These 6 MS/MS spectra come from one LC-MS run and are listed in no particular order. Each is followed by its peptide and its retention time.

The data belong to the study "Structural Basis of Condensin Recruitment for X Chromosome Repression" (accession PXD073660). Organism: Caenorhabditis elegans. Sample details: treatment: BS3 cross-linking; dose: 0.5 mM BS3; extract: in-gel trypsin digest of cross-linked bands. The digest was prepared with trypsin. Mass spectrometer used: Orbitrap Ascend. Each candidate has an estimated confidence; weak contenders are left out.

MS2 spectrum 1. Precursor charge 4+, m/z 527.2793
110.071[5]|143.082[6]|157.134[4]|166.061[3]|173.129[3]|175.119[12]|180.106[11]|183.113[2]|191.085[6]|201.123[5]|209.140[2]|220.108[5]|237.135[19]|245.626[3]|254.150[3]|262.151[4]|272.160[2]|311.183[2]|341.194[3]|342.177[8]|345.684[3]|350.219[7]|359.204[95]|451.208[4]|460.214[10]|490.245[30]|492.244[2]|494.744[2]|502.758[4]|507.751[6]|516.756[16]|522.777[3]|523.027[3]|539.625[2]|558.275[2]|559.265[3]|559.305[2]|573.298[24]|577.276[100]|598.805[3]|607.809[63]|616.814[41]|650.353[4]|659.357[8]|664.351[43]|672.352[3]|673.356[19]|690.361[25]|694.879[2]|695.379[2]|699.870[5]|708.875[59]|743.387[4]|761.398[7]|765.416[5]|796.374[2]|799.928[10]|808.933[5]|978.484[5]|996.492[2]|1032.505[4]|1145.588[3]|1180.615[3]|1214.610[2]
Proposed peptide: VHINGC[+57.0215]HTLLSLALSMPSR (confidence 0.99)
Peaks accounted for: immonium H at 110.071; LS-CO internal at 173.129; y1 at 175.119; y3++ at 180.106; LS-H2O internal at 183.113; LS internal at 201.123; a2 at 209.140; b2 at 237.135; y4++ at 245.626; SLA-H2O internal at 254.150; y2 at 262.151; SLA internal at 272.160; y3-H2O at 341.194; y3-NH3 at 342.177; y6++ at 345.684; b3 at 350.219; y3 at 359.204; b8-H2O++ at 451.208; b8++ at 460.214; y4 at 490.245; b9-H2O++ at 507.751; b9++ at 516.756; prec-H2O++++ at 522.777; prec-NH3++++ at 523.027; b15+++ at 539.625; y5-H2O at 559.265; b10++ at 573.298; y5 at 577.276; b11-H2O++ at 607.809; b11++ at 616.814; b12-H2O++ at 664.351; y6-H2O at 672.352; b12++ at 673.356; y6 at 690.361; b13-H2O++ at 699.870; b13++ at 708.875; y7-H2O at 743.387; y7 at 761.398; b14++ at 765.416; b15-H2O++ at 799.928; b15++ at 808.933; b9 at 1032.505; b10 at 1145.588; b11-H2O at 1214.610
Retention time: 57.6 min

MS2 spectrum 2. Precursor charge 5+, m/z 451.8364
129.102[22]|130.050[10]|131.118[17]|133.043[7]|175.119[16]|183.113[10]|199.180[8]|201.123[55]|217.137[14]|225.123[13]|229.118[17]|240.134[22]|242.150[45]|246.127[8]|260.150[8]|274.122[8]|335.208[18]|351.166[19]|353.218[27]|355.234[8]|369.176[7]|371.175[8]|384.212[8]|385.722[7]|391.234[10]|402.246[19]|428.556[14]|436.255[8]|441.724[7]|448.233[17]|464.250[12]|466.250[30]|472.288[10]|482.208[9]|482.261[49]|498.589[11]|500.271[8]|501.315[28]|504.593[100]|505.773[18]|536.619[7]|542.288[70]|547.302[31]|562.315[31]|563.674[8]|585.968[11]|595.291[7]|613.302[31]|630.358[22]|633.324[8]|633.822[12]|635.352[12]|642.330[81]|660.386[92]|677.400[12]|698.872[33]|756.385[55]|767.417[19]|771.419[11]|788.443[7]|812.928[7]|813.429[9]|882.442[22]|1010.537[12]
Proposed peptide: EKIEMLDLC[+57.0215]LKDHEVNIR (confidence 0.99)
Peaks accounted for: immonium C(cam) at 133.043; y1 at 175.119; LD-CO internal at 201.123; LD internal at 229.118; b2-H2O at 240.134; LC[+57.0215]-CO internal at 246.127; LC[+57.0215] internal at 274.122; b3-H2O at 353.218; y6++ at 384.212; y3 at 402.246; y10+++ at 428.556; y7++ at 441.724; prec-H2O^5 at 448.233; y11+++ at 466.250; b4-H2O at 482.261; b4 at 500.271; y4 at 501.315; y12+++ at 504.593; y8++ at 505.773; y13+++ at 542.288; y9++ at 562.315; y14+++ at 585.968; b5-H2O at 613.302; y5 at 630.358; y10-H2O++ at 633.324; y10-NH3++ at 633.822; y10++ at 642.330; y11++ at 698.872; y12++ at 756.385; y6 at 767.417; y13++ at 812.928; y13++ 13C at 813.429; y7 at 882.442; y8 at 1010.537
Retention time: 51.9 min

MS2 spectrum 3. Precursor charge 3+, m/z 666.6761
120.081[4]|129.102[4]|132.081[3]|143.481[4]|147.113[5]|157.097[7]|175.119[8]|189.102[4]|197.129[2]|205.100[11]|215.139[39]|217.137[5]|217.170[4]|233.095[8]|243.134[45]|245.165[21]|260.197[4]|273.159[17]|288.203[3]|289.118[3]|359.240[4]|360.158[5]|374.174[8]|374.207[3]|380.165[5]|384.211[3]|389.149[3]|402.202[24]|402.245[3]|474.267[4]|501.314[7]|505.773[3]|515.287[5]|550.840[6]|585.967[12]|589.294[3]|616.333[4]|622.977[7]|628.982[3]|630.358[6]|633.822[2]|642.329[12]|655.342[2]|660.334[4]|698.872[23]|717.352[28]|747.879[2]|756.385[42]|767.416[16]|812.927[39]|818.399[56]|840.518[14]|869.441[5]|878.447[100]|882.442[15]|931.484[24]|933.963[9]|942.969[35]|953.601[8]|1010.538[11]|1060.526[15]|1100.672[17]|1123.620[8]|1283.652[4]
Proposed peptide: IEMLDLC[+57.0215]LKDHEVNIR (confidence 0.99)
Peaks accounted for: y1 at 175.119; a2 at 215.139; b2 at 243.134; y2 at 288.203; MLD internal at 360.158; b3 at 374.174; y6++ at 384.211; DLC[+57.0215] internal at 389.149; y3 at 402.245; y4 at 501.314; y8++ at 505.773; y14+++ at 585.967; y15+++ at 628.982; y5 at 630.358; y10-NH3++ at 633.822; y10++ at 642.329; y11++ at 698.872; y12-NH3++ at 747.879; y12++ at 756.385; y6 at 767.416; y13++ at 812.927; y14-H2O++ at 869.441; y14++ at 878.447; y7 at 882.442; y15-H2O++ at 933.963; y15++ at 942.969; y8 at 1010.538; y9 at 1123.620; y10 at 1283.652
Retention time: 53.5 min

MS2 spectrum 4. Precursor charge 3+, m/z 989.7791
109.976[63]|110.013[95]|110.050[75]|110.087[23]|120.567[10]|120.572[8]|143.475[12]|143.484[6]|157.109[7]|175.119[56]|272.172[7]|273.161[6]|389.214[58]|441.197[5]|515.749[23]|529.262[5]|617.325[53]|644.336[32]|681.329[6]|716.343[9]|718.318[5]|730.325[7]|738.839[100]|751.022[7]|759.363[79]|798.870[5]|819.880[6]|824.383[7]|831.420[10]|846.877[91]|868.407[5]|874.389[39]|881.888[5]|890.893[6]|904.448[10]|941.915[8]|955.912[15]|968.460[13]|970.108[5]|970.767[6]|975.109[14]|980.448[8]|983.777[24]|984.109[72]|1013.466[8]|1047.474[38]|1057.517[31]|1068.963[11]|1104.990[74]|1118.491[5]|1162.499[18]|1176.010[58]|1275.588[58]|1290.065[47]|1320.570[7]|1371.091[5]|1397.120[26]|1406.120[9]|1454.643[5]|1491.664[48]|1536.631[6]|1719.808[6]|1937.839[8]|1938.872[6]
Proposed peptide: RALTSDDDRPYADTDSMPEVDLDVDR (confidence 0.99)
Peaks accounted for: y1-H2O at 157.109; y1 at 175.119; y3 at 389.214; PEVD internal at 441.197; b9++ at 515.749; y9++ at 529.262; y5 at 617.325; b6 at 644.336; b12++ at 681.329; b13-NH3++ at 730.325; b13++ at 738.839; b7 at 759.363; y7 at 831.420; b15++ at 846.877; b8 at 874.389; b17++ at 955.912; prec-H2O+++ at 983.777; prec-NH3+++ at 984.109; b9-NH3 at 1013.466; y18++ at 1047.474; y9 at 1057.517; b19++ at 1068.963; y19++ at 1104.990; b20++ at 1118.491; y20++ at 1162.499; b21++ at 1176.010; y11 at 1275.588; b23++ at 1290.065; b25++ at 1397.120; y25++ at 1406.120; y13 at 1491.664; y17 at 1937.839
Retention time: 46.6 min

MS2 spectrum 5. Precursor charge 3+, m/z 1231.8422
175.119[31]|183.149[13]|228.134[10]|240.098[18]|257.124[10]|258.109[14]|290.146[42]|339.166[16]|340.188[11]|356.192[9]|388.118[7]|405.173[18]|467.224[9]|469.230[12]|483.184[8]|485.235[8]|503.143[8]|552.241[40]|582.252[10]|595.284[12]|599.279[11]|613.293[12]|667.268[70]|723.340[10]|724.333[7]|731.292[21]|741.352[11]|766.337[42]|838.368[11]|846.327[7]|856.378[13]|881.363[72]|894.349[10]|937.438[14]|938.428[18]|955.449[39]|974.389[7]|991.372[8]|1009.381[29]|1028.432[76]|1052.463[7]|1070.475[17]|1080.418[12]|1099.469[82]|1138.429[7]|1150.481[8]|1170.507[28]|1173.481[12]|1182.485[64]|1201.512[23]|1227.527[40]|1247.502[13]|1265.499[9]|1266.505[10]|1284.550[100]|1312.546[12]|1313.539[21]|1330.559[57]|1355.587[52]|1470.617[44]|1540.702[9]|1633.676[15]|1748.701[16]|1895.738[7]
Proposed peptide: EQVQQQDVDMEPIEEM[+15.9949]DYDAGGAAFDVDFDDR (confidence 0.99)
Peaks accounted for: y1 at 175.119; QV internal at 228.134; b2-H2O at 240.098; QQ internal at 257.124; b2 at 258.109; y2 at 290.146; b3-H2O at 339.166; EPI internal at 340.188; QVQ internal at 356.192; y3 at 405.173; b4-H2O at 467.224; EPIE internal at 469.230; b4 at 485.235; y4 at 552.241; b5-H2O at 595.284; b5 at 613.293; y5 at 667.268; b6-H2O at 723.340; PIEEM[+15.9949]D internal at 731.292; b6 at 741.352; y6 at 766.337; b7-H2O at 838.368; b7 at 856.378; y7 at 881.363; b8-H2O at 937.438; b8-NH3 at 938.428; b8 at 955.449; y8 at 1028.432; b9-H2O at 1052.463; b9 at 1070.475; y9 at 1099.469; y21-CH4SO++ at 1150.481; y10 at 1170.507; y21-H2O++ at 1173.481; y21++ at 1182.485; b10 at 1201.512; y11 at 1227.527; y12 at 1284.550; b11-NH3 at 1313.539; b11 at 1330.559; y13 at 1355.587; y14 at 1470.617; b13 at 1540.702; y15 at 1633.676; y16 at 1748.701; y17 at 1895.738
Retention time: 56.6 min

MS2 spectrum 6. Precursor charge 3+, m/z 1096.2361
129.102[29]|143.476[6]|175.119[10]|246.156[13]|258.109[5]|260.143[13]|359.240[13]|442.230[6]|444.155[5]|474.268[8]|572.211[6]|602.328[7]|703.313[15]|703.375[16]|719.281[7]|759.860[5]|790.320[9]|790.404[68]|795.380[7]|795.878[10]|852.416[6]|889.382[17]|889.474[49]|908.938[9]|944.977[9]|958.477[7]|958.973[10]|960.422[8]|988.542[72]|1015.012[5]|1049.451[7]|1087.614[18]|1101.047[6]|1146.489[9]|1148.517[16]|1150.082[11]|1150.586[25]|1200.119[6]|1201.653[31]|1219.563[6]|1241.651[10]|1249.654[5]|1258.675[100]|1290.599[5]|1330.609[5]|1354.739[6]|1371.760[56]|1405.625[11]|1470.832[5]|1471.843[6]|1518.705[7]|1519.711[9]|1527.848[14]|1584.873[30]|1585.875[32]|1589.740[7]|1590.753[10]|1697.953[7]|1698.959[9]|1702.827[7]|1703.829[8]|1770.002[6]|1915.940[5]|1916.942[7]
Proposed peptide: MKPGC[+57.0215]EQFAVAADIALGGVLGNVVVSTQDIAR (confidence 0.98)
Peaks accounted for: y1 at 175.119; y2 at 246.156; EQ internal at 258.109; b2 at 260.143; y3 at 359.240; PGC[+57.0215]E internal at 444.155; y4 at 474.268; PGC[+57.0215]EQ internal at 572.211; y5 at 602.328; b13++ at 703.313; y6 at 703.375; PGC[+57.0215]EQF internal at 719.281; b14++ at 759.860; y7 at 790.404; b15++ at 795.380; b15++ 13C at 795.878; y8 at 889.474; b18++ at 908.938; b19++ at 958.477; b19++ 13C at 958.973; y9 at 988.542; b20++ at 1015.012; b9 at 1049.451; y10 at 1087.614; b10 at 1148.517; b23++ at 1150.082; b23++ 13C at 1150.586; y11 at 1201.653; b11 at 1219.563; y12-NH3 at 1241.651; y12 at 1258.675; b12 at 1290.599; y13-NH3 at 1354.739; y13 at 1371.760; b13 at 1405.625; y14 at 1470.832; y14 13C at 1471.843; b14 at 1518.705; b14 13C at 1519.711; y15 at 1527.848; y16 at 1584.873; y16 13C at 1585.875; b15 at 1589.740; b15 13C at 1590.753; y17 at 1697.953; y17 13C at 1698.959; b16 at 1702.827; b16 13C at 1703.829; b19 at 1915.940; b19 13C at 1916.942
Retention time: 66.7 min